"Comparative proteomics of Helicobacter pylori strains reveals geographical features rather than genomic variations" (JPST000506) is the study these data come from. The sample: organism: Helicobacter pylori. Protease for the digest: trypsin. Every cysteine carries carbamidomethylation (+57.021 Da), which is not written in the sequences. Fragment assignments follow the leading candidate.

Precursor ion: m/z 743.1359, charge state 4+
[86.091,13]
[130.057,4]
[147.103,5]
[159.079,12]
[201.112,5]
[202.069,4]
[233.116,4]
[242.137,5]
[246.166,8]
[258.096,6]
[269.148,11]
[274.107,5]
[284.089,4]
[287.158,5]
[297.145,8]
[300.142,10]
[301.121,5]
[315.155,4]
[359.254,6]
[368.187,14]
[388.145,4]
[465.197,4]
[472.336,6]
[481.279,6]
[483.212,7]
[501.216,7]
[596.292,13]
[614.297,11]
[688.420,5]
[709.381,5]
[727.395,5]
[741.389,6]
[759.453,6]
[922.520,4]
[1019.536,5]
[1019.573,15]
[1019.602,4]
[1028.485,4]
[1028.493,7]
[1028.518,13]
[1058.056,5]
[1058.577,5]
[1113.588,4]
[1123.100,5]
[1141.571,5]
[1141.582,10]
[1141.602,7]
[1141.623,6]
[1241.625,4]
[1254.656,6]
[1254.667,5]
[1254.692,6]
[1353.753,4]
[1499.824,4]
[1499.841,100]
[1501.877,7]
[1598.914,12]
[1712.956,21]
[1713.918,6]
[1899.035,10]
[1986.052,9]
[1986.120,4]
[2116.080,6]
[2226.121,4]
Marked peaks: 688.42 y6, 759.45 y7, 922.52 y8, 1019.57 y9, 1141.58 b21^2, 1499.84 y13, 1598.91 y14, 1712.96 y15, 1899.04 y16
Sequence: GGSITDIIQEGWNVPNRIPYASELLVK
Probability: 90%
Modified residues: none; Monoisotopic mass: 2968.5658 Da; Matched intensity: 34%; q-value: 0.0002; Protein match: Multifunctional fusion protein (rpoB, A0AB73R8H9); Position in protein: 2422-2448; Protein's organism: Helicobacter pylori; Measured neutral mass: 2968.514 Da; Stretches of unproven order: G1-G11, P15-I18, S22-K27